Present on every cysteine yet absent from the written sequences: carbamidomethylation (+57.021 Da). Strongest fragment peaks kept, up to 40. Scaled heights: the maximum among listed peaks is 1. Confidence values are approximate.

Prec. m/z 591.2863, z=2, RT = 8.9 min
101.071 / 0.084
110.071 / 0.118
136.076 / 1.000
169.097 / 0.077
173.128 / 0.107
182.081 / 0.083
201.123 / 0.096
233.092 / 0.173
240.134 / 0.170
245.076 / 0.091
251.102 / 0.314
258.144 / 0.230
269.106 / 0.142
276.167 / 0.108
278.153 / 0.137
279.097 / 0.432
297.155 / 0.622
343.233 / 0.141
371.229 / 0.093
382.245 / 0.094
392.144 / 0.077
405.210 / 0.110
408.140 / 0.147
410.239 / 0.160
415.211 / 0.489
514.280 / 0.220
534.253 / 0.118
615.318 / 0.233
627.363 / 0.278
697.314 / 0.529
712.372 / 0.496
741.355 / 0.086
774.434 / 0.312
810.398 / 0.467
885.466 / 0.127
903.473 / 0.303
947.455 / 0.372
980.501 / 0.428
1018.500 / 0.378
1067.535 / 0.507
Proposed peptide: YDEFLVHMK
How sure: 0.99
Modifications: none | Theoretical neutral mass: 1180.5587 Da | Share of listed intensity explained: 45% | Bond coverage: 7 of 8
Fragment ions:
101.071 / 0.084 [unknown]
110.071 / 0.118 [immonium H]
136.076 / 1.000 [immonium Y]
169.097 / 0.077 [unknown]
173.128 / 0.107 [unknown]
182.081 / 0.083 [unknown]
201.123 / 0.096 [unknown]
233.092 / 0.173 [unknown]
240.134 / 0.170 [unknown]
245.076 / 0.091 [DE internal]
251.102 / 0.314 [a2]
258.144 / 0.230 [unknown]
269.106 / 0.142 [HM internal]
276.167 / 0.108 [unknown]
278.153 / 0.137 [y2]
279.097 / 0.432 [b2]
297.155 / 0.622 [unknown]
343.233 / 0.141 [unknown]
371.229 / 0.093 [unknown]
382.245 / 0.094 [unknown]
392.144 / 0.077 [DEF internal]
405.210 / 0.110 [unknown]
408.140 / 0.147 [b3]
410.239 / 0.160 [unknown]
415.211 / 0.489 [y3]
514.280 / 0.220 [y4]
534.253 / 0.118 [unknown]
615.318 / 0.233 [unknown]
627.363 / 0.278 [y5]
697.314 / 0.529 [unknown]
712.372 / 0.496 [unknown]
741.355 / 0.086 [unknown]
774.434 / 0.312 [y6]
810.398 / 0.467 [unknown]
885.466 / 0.127 [y7-H2O]
903.473 / 0.303 [y7]
947.455 / 0.372 [unknown]
980.501 / 0.428 [unknown]
1018.500 / 0.378 [y8]
1067.535 / 0.507 [unknown]

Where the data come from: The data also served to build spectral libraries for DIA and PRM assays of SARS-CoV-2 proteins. Protein cleavage by trypsin. The measurements were made on Orbitrap Fusion Lumos.